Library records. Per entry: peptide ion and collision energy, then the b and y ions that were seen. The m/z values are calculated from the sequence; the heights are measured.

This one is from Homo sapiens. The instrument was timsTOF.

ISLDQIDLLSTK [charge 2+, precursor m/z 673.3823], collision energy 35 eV
314.207:64 [b3]
335.193:74 [y3]
429.234:53 [b4]
448.277:51 [y4]
557.293:36 [b5]
561.361:100 [y5]
670.377:80 [b6]
676.388:69 [y6]
785.404:83 [b7]
789.472:94 [y7]
898.488:46 [b8]
917.530:92 [y8]
1032.557:94 [y9]
1145.641:58 [y10]
1199.652:24 [b11]
1232.673:34 [y11]

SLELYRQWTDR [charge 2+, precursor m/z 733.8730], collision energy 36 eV
330.166:19 [b3]
443.250:57 [b4]
577.273:22 [y4]
606.313:100 [b5]
861.433:28 [y6]
890.473:8 [b7]
1024.496:29 [y7]
1076.552:41 [b8]

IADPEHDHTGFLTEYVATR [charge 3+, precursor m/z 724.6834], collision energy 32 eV
347.204:57 [y3]
397.208:36 [b4]
446.272:55 [y4]
458.201:58 [b8 2+]
476.759:48 [y8 2+]
508.725:67 [b9 2+]
537.236:53 [b10 2+]
550.293:43 [y9 2+]
609.336:19 [y5]
610.770:45 [b11 2+]
663.310:75 [b6]
667.312:72 [b12 2+]
697.857:53 [y12 2+]
717.836:36 [b13 2+]
738.378:51 [y6]
778.337:21 [b7]
782.357:43 [b14 2+]
823.900:45 [y14 2+]
839.426:100 [y7]
863.889:43 [b15 2+]
913.423:36 [b16 2+]
915.396:48 [b8]
936.947:96 [y16 2+]
952.510:45 [y8]
994.461:77 [y17 2+]
1029.979:53 [y18 2+]
1073.465:22 [b10]
1099.578:39 [y9]
1156.600:28 [y10]
1220.533:20 [b11]
1257.647:38 [y11]

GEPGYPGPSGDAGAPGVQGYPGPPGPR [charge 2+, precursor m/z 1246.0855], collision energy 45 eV
504.209:67 [b5]
677.373:63 [y7]
842.368:50 [b9]
897.458:89 [y9]
1014.416:45 [b11]
1025.516:100 [y10]
1213.512:42 [b14]
1278.659:24 [y13]
1466.655:38 [b17]

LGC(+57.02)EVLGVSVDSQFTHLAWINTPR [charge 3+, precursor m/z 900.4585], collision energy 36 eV
331.143:23 [b3]
460.186:41 [b4]
487.262:17 [y4]
559.254:100 [b5]
600.346:20 [y5]
672.339:35 [b6]
678.365:34 [y11 2+]
729.360:24 [b7]
742.394:30 [y12 2+]
785.910:38 [y13 2+]
786.426:14 [y6]
828.428:39 [b8]
843.423:24 [y14 2+]
857.463:29 [y7]
865.414:38 [b16 2+]
892.958:11 [y15 2+]
915.460:15 [b9]
936.474:67 [y16 2+]
957.475:42 [b18 2+]
970.547:18 [y8]
986.008:37 [y17 2+]
1014.518:42 [y18 2+]
1014.529:14 [b10]
1050.515:30 [b19 2+]
1071.061:26 [y19 2+]
1120.595:28 [y20 2+]
1185.116:25 [y21 2+]
1208.653:20 [y10]
1265.131:43 [y22 2+]
1570.812:12 [y13]

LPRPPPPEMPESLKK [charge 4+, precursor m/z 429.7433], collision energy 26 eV
232.653:94 [b4 2+]
275.208:31 [y2]
329.705:30 [b6 2+]
351.213:100 [y6 2+]
367.245:10 [b3]
388.292:24 [y3]
442.753:34 [b8 2+]
464.298:61 [b4]
475.324:29 [y4]
529.781:29 [y9 2+]
561.351:50 [b5]
578.308:23 [y10 2+]
604.366:19 [y5]
621.321:40 [b11 2+]
626.834:17 [y11 2+]
675.360:15 [y12 2+]
701.419:65 [y6]
832.460:16 [y7]
884.499:10 [b8]
961.502:30 [y8]
1015.539:30 [b9]
1058.555:15 [y9]
1155.608:20 [y10]

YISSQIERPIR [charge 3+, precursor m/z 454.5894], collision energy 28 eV
271.182:11 [y4 2+]
277.155:7 [b2]
288.203:7 [y2]
385.256:5 [y3]
456.275:10 [y7 2+]
489.256:8 [b8 2+]
499.791:25 [y8 2+]
541.357:8 [y4]
543.307:100 [y9 2+]
599.849:34 [y10 2+]
670.399:6 [y5]
692.361:6 [b6]
783.484:4 [y6]

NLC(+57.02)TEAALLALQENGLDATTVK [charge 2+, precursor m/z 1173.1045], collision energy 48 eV
347.229:58 [y3]
448.277:58 [y4]
634.341:44 [y6]
689.292:42 [b6]
760.329:36 [b7]
804.446:100 [y8]
873.413:72 [b8]
918.489:45 [y9]
986.498:59 [b9]
1047.532:57 [y10]
1057.535:81 [b10]
1170.619:52 [b11]
1175.590:27 [y11]
1288.674:55 [y12]
1359.711:38 [y13]
1472.796:41 [y14]

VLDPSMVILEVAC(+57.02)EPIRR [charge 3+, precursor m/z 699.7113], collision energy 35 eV
213.160:37 [b2]
328.187:31 [b3]
451.237:41 [y7 2+]
512.271:53 [b5]
565.293:78 [y9 2+]
621.835:46 [y10 2+]
678.377:47 [y11 2+]
727.911:79 [y12 2+]
793.431:86 [y13 2+]
830.430:45 [y6]
836.947:59 [y14 2+]
885.474:100 [y15 2+]
942.987:91 [y16 2+]
999.529:50 [y17 2+]
1000.536:63 [y8]
1129.578:38 [y9]
1242.662:25 [y10]

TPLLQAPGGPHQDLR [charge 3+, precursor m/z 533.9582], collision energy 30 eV
288.203:66 [y2]
312.192:56 [b3]
334.677:67 [y5 2+]
383.204:52 [y6 2+]
411.714:59 [y7 2+]
425.276:33 [b4]
440.225:56 [y8 2+]
488.752:100 [y9 2+]
524.270:90 [y10 2+]
531.289:25 [y4]
535.293:31 [b11 2+]
553.334:28 [b5]
588.299:44 [y11 2+]
599.322:31 [b12 2+]
624.372:18 [b6]
644.841:35 [y12 2+]
656.836:28 [b13 2+]
668.347:22 [y5]
701.383:49 [y13 2+]
713.378:44 [b14 2+]
721.424:41 [b7]
749.910:39 [y14 2+]
765.400:37 [y6]
822.422:51 [y7]
835.467:14 [b9]
879.443:21 [y8]
976.496:35 [y9]
1047.533:29 [y10]
1175.592:33 [y11]

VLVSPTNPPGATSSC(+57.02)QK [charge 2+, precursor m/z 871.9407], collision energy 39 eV
312.228:54 [b3]
399.260:55 [b4]
496.313:22 [b5]
522.234:25 [y4]
597.361:37 [b6]
609.266:35 [y5]
710.314:17 [y6]
711.404:55 [b7]
781.351:20 [y7]
808.456:24 [b8]
838.372:22 [y8]
935.425:21 [y9]
962.531:12 [b10]
1032.478:100 [y10]
1033.568:17 [b11]
1134.615:24 [b12]
1146.521:29 [y11]
1247.568:15 [y12]
1344.621:21 [y13]
1431.653:26 [y14]
1530.722:17 [y15]

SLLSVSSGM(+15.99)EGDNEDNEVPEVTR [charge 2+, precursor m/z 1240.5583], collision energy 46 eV
375.235:69 [y3]
504.278:56 [y4]
587.340:100 [b6]
601.330:72 [y5]
674.372:44 [b7]
700.399:42 [y6]
878.429:20 [b9]
943.484:27 [y8]
1058.511:26 [y9]
1064.493:49 [b11]
1179.520:24 [b12]
1187.554:42 [y10]
1416.624:55 [y12]
1422.605:31 [b14]
1537.632:28 [b15]

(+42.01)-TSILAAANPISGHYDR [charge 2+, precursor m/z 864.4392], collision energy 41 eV
231.098:40 [b2]
290.146:47 [y2]
344.182:77 [b3]
453.209:47 [y3]
457.266:75 [b4]
528.303:85 [b5]
590.268:74 [y4]
599.340:49 [b6]
647.290:30 [y5]
670.377:23 [b7]
734.322:47 [y6]
784.420:29 [b8]
847.406:47 [y7]
881.473:39 [b9]
944.458:54 [y8]
994.557:19 [b10]
1058.501:31 [y9]
1129.538:28 [y10]
1200.576:100 [y11]
1271.613:41 [y12]
1275.669:22 [b13]
1384.697:75 [y13]
1497.781:35 [y14]